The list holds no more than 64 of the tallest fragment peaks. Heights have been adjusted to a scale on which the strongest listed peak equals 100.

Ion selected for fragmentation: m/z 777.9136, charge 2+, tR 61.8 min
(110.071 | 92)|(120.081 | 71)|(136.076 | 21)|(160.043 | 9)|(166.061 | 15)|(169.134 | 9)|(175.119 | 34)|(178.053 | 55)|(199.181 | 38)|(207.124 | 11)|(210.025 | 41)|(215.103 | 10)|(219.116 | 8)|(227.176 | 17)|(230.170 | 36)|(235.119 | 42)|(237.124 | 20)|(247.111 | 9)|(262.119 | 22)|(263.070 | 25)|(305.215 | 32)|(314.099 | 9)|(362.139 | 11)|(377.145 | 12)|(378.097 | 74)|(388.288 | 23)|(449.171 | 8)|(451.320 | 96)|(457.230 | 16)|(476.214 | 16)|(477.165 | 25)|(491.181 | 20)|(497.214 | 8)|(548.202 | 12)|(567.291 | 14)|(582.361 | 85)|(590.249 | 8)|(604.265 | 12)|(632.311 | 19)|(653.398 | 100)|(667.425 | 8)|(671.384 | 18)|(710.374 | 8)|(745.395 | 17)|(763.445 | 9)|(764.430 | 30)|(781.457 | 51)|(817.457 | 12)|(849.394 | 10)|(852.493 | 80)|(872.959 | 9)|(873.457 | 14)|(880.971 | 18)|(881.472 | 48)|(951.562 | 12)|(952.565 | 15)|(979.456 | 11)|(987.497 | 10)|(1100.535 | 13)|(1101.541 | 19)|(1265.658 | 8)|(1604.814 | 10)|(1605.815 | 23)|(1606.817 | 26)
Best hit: LIDDM[Oxidation]VAQAMK[TMTpro], very high
Modified residues: oxidation on M5 and a TMTpro tag on K11
Elemental formula: C60[13C]7H116N14[15N]2O21S2
Bonds covered: 8 of 10
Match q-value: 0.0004
From protein: Isocitrate dehydrogenase [NADP] cytoplasmic (Idh1, O88844)
Protein positions: 250-260
Organism: Mus musculus
Observed mass: 1553.813 Da
Residues whose order the peaks leave open: none
Assigned peaks:
a2: 199.181
b2: 227.176
tag ion: 305.215
DM[Oxidation]V internal: 362.139
DDM[Oxidation] internal: 378.097
y1: 451.320
b4: 457.230
DDM[Oxidation]V internal: 477.165
IDDM[Oxidation] internal: 491.181
y2: 582.361
b5: 604.265
y3: 653.398
b7-64: 710.374
y4-18: 763.445
y4-17: 764.430
y4: 781.457
y5: 852.493
y6: 951.562

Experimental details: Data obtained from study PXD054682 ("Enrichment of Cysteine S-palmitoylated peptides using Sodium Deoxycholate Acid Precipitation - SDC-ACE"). The study's record names Acyrthosiphon pisum and Mus musculus. Conditions of this sample: material: tissue membrane protein fraction (pooled TMT mix of six tissues); tmt channels: kidney, heart, brain, liver, brown adipose tissue, white adipose tissue (2 replicates each), tissue mixture; extract: SDC-ACE enriched de-palmitoylated peptides; method: TMTpro labelling, high pH RP fractionation, Orbitrap Exploris 480, HCD; fraction: high pH fraction 05. The peptides result from digestion with trypsin. Ion dissociation was performed by HCD.